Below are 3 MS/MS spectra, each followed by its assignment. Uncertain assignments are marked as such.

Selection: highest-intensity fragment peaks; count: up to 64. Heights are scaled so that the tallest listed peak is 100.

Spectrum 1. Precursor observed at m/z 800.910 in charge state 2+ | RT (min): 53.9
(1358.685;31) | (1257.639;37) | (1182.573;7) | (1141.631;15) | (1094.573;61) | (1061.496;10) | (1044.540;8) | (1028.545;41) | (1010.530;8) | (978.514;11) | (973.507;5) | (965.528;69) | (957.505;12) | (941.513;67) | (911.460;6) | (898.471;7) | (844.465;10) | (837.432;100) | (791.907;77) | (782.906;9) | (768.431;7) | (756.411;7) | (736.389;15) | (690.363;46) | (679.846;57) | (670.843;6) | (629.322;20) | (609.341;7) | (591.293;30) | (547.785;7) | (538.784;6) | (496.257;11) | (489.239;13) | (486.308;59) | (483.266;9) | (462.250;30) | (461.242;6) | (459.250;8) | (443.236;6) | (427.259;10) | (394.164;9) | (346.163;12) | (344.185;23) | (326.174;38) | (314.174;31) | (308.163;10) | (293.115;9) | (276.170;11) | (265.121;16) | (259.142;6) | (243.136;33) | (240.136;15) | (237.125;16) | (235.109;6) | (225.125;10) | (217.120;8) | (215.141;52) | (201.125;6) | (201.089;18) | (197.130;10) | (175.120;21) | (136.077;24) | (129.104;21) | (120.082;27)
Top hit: ELTYEKFVEWTR
Confidence: 99%
Protein: Serpin B6 (SERPINB6, P35237); Residues: 247-258; Residues the ladder does not order: none
Peak assignments:
(1358.685;31) = y10 | (1257.639;37) = y9 | (1182.573;7) = ? | (1141.631;15) = ? | (1094.573;61) = y8 | (1061.496;10) = ? | (1044.540;8) = ? | (1028.545;41) = ? | (1010.530;8) = b8 | (978.514;11) = ? | (973.507;5) = ? | (965.528;69) = y7 | (957.505;12) = ? | (941.513;67) = ? | (911.460;6) = b7 | (898.471;7) = ? | (844.465;10) = ? | (837.432;100) = y6 | (791.907;77) = parent-H2O 2+ | (782.906;9) = ? | (768.431;7) = ? | (756.411;7) = ? | (736.389;15) = y11 2+ | (690.363;46) = y5 | (679.846;57) = y10 2+ | (670.843;6) = y10-H2O 2+ | (629.322;20) = y9 2+ | (609.341;7) = ? | (591.293;30) = y4 | (547.785;7) = y8 2+ | (538.784;6) = y8-H2O 2+ | (496.257;11) = ? | (489.239;13) = b4-H2O | (486.308;59) = ? | (483.266;9) = y7 2+ | (462.250;30) = y3 | (461.242;6) = ? | (459.250;8) = ? | (443.236;6) = ? | (427.259;10) = ? | (394.164;9) = internal TYE | (346.163;12) = ? | (344.185;23) = b3 | (326.174;38) = b3-H2O | (314.174;31) = ? | (308.163;10) = ? | (293.115;9) = internal YE | (276.170;11) = y2 | (265.121;16) = internal TY | (259.142;6) = y2-NH3 | (243.136;33) = b2 | (240.136;15) = ? | (237.125;16) = internal TY-CO | (235.109;6) = ? | (225.125;10) = b2-H2O | (217.120;8) = ? | (215.141;52) = a2 | (201.125;6) = ? | (201.089;18) = ? | (197.130;10) = ? | (175.120;21) = y1 | (136.077;24) = immonium Y | (129.104;21) = ? | (120.082;27) = immonium F

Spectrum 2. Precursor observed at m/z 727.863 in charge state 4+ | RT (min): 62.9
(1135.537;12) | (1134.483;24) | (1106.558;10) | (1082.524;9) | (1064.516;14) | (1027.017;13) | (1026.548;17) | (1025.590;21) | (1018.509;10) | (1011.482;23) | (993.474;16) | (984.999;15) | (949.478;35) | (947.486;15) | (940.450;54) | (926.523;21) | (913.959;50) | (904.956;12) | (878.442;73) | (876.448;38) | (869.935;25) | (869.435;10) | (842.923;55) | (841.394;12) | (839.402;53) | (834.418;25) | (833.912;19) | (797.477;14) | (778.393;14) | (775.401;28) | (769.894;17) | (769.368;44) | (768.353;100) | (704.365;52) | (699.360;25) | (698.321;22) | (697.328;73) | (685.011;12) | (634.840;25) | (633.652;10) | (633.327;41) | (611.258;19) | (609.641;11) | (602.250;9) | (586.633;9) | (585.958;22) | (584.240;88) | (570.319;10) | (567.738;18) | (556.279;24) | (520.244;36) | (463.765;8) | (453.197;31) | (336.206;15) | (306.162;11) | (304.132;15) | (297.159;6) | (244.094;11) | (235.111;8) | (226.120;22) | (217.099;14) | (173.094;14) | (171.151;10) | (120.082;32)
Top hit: VVHKSFVEVNEEGTEAAAATAAIMM(ox)MR
Confidence: 70%
Alternative assignments: VVHKSFVEVNEEGTEAAAATAAIMMM(ox)R, probability 25%
The peaks do not settle the modification site.
Protein: Serpin B6 (SERPINB6, P35237); Residues: 315-341
Peak assignments (best match):
(1135.537;12) = y11-H2O | (1134.483;24) = ? | (1106.558;10) = b22 2+ | (1082.524;9) = y10 | (1064.516;14) = y10-H2O | (1027.017;13) = b20-NH3 2+ | (1026.548;17) = ? | (1025.590;21) = b9 | (1018.509;10) = ? | (1011.482;23) = y9 | (993.474;16) = y9-H2O | (984.999;15) = b19 2+ | (949.478;35) = b18 2+ | (947.486;15) = y9-CH4SO | (940.450;54) = y8 | (926.523;21) = b8 | (913.959;50) = b17 2+ | (904.956;12) = b17-H2O 2+ | (878.442;73) = b16 2+ | (876.448;38) = y8-CH4SO | (869.935;25) = b16-NH3 2+ | (869.435;10) = b16-H2O 2+ | (842.923;55) = b15 2+ | (841.394;12) = ? | (839.402;53) = y7 | (834.418;25) = b15-NH3 2+ | (833.912;19) = b15-H2O 2+ | (797.477;14) = b7 | (778.393;14) = b14 2+ | (775.401;28) = y7-CH4SO | (769.894;17) = b14-NH3 2+ | (769.368;44) = ? | (768.353;100) = y6 | (704.365;52) = y6-CH4SO | (699.360;25) = b12 2+ | (698.321;22) = ? | (697.328;73) = y5 | (685.011;12) = ? | (634.840;25) = b11 2+ | (633.652;10) = ? | (633.327;41) = b18 3+ | (611.258;19) = ? | (609.641;11) = b17 3+ | (602.250;9) = ? | (586.633;9) = ? | (585.958;22) = b16 3+ | (584.240;88) = y4 | (570.319;10) = b10 2+ | (567.738;18) = ? | (556.279;24) = ? | (520.244;36) = y4-CH4SO | (463.765;8) = b8 2+ | (453.197;31) = y3 | (336.206;15) = b3 | (306.162;11) = y2 | (304.132;15) = ? | (297.159;6) = ? | (244.094;11) = internal NE | (235.111;8) = internal SF | (226.120;22) = ? | (217.099;14) = internal SF-H2O | (173.094;14) = internal AT | (171.151;10) = a2 | (120.082;32) = immonium F

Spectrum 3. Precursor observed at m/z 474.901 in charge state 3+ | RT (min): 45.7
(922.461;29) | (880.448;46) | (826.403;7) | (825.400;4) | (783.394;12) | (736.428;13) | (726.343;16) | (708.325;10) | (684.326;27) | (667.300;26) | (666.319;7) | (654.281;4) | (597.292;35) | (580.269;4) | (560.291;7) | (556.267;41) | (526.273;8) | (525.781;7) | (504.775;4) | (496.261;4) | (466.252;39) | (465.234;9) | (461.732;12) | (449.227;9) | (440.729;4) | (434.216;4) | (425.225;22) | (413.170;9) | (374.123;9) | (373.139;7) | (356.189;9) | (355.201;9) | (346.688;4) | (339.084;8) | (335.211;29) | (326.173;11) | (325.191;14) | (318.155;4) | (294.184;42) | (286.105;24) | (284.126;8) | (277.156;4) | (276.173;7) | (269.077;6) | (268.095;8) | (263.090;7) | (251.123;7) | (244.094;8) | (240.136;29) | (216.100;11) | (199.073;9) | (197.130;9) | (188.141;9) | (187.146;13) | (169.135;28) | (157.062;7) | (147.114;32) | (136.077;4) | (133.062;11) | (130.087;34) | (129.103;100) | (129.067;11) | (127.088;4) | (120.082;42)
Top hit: (ac)-NEEKPVQMMFK
Confidence: 99%
Protein: Serpin B6 (SERPINB6, P35237); Residues: 192-202; Residues the ladder does not order: none
Peak assignments:
(922.461;29) = ? | (880.448;46) = y7 | (826.403;7) = ? | (825.400;4) = ? | (783.394;12) = y6 | (736.428;13) = ? | (726.343;16) = ? | (708.325;10) = ? | (684.326;27) = y5 | (667.300;26) = y5-NH3 | (666.319;7) = ? | (654.281;4) = ? | (597.292;35) = ? | (580.269;4) = ? | (560.291;7) = y9-H2O 2+ | (556.267;41) = y4 | (526.273;8) = ? | (525.781;7) = ? | (504.775;4) = y8 2+ | (496.261;4) = y8-NH3 2+ | (466.252;39) = ? | (465.234;9) = ? | (461.732;12) = ? | (449.227;9) = ? | (440.729;4) = y7 2+ | (434.216;4) = b7 2+ | (425.225;22) = y3 | (413.170;9) = ? | (374.123;9) = ? | (373.139;7) = ? | (356.189;9) = ? | (355.201;9) = internal EKP | (346.688;4) = ? | (339.084;8) = ? | (335.211;29) = ? | (326.173;11) = ? | (325.191;14) = internal PVQ | (318.155;4) = ? | (294.184;42) = y2 | (286.105;24) = b2 | (284.126;8) = ? | (277.156;4) = y2-NH3 | (276.173;7) = y2-H2O | (269.077;6) = b2-NH3 | (268.095;8) = b2-H2O | (263.090;7) = internal MM | (251.123;7) = ? | (244.094;8) = ? | (240.136;29) = ? | (216.100;11) = ? | (199.073;9) = ? | (197.130;9) = internal PV | (188.141;9) = ? | (187.146;13) = ? | (169.135;28) = internal PV-CO | (157.062;7) = b1 | (147.114;32) = y1 | (136.077;4) = ? | (133.062;11) = ? | (130.087;34) = y1-NH3 | (129.103;100) = y1-H2O | (129.067;11) = a1 | (127.088;4) = ? | (120.082;42) = immonium F

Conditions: Derived from Homo sapiens. Protease for the digest: trypsin. The technique used to fragment the peptides was HCD.